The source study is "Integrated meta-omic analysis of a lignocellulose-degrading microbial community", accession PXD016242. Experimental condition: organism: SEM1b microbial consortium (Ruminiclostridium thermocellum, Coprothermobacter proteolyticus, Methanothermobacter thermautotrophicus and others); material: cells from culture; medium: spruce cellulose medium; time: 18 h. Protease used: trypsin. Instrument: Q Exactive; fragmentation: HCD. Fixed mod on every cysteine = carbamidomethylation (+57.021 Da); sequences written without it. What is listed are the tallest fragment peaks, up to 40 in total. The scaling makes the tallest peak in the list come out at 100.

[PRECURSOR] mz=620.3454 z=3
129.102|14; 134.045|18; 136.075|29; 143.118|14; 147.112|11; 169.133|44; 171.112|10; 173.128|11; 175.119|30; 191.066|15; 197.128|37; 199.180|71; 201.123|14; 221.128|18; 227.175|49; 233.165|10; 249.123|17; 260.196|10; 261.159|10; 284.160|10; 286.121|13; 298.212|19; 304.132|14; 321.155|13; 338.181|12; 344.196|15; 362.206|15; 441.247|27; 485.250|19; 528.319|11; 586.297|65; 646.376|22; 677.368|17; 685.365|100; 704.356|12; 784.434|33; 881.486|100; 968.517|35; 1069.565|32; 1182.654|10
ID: LLAMTFLTSPVVTFYR (prob. 99%)
Modifications: none | Theoretical neutral mass: 1858.0063 Da | Precursor error: +4.3 ppm | Backbone bonds with an ion: 12 of 15 | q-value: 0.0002 | Protein match: Extracellular solute-binding protein family 1 (Cthe_1957, A3DGU6) | Location: 154-169 | Neutral mass: 1858.014 Da | Stretches of unproven order: M4-F6
Fragment annotation: imm(Y) = 136.075, int PV-CO = 169.133, int VT-CO = 173.128, y1+ = 175.119, int PV = 197.128, a2+ = 199.180, int VT = 201.123, int TF-CO = 221.128, b2+ = 227.175, int FL-CO = 233.165, int TF = 249.123, int FL = 261.159, int SPV = 284.160, int AMT-H2O = 286.121, b3+ = 298.212, int AMT = 304.132, y2-NH3+ = 321.155, y2+ = 338.181, int TFL-H2O = 344.196, int TFL = 362.206, y7++ = 441.247, y3+ = 485.250, y4+ = 586.297, b6+ = 677.368, y5+ = 685.365, y6+ = 784.434, y7+ = 881.486, y8+ = 968.517, y9+ = 1069.565, y10+ = 1182.654